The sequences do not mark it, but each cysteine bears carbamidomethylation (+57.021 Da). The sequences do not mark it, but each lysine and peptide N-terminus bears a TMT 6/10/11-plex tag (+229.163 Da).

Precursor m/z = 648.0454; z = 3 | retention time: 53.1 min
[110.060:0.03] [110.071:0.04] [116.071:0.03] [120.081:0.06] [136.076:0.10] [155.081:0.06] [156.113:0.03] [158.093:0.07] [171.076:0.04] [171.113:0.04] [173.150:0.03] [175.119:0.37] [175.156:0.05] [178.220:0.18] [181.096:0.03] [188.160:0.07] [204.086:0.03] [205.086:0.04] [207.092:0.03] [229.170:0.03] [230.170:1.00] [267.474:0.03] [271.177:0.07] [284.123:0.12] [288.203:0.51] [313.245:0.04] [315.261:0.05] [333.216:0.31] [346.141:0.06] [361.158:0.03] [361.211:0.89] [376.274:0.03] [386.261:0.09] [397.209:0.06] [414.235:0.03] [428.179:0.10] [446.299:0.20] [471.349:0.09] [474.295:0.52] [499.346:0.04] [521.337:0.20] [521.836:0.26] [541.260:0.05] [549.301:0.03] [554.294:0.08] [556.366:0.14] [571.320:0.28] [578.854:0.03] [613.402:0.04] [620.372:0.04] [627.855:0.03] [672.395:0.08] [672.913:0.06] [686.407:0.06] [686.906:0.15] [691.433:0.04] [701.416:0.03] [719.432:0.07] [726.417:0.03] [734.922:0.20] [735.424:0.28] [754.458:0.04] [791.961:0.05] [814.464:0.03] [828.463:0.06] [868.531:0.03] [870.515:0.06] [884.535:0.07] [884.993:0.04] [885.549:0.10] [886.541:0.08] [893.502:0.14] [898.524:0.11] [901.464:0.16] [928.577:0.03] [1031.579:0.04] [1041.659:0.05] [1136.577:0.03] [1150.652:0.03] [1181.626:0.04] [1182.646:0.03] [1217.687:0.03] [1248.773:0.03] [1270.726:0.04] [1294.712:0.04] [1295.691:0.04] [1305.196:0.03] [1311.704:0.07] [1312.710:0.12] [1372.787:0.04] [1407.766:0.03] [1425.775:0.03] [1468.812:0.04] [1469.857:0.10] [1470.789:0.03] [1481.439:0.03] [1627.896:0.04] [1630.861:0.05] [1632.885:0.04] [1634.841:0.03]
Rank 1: MIPTNDLKPGELR (firm)
Modified residues: only the fixed ones
Molecular formula: C80[13C]8H150N20[15N]2O24S
Monoisotopic mass: 1941.1123 Da
Matched intensity: 59%
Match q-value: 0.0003
Stretches of unproven order: P3-T4, P9-E11
Identified fragments: 155.08 = int(PG), 158.09 = y1-NH3+, 175.12 = y1+, 230.17 = tag ion, 271.18 = y2-NH3+, 284.12 = int(PGE), 288.20 = y2+, 333.22 = a1+, 361.21 = b1+, 397.21 = int(PGEL), 428.18 = int(PTND), 446.30 = a2+, 471.35 = int(LK), 474.30 = b2+, 521.34 = y7++, 521.84 = y7++ M+1, 541.26 = int(PTNDL), 554.29 = y5-NH3+, 571.32 = y5+, 578.85 = y8++, 672.40 = b4+, 686.41 = b8++, 726.42 = b9-NH3++, 898.52 = int(PTNDLK), 901.46 = b6+, 928.58 = y6+, 1041.66 = y7+, 1270.73 = y9+

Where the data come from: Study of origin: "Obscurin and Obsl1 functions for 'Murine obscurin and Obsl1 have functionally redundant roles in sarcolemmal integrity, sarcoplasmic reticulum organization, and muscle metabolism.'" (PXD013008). The sample was taken from Mus musculus. Sample conditions: run type: fraction series; material: tibialis anterior muscle. The digest was prepared with trypsin. Instrument = LTQ Orbitrap Elite; fragmentation = HCD.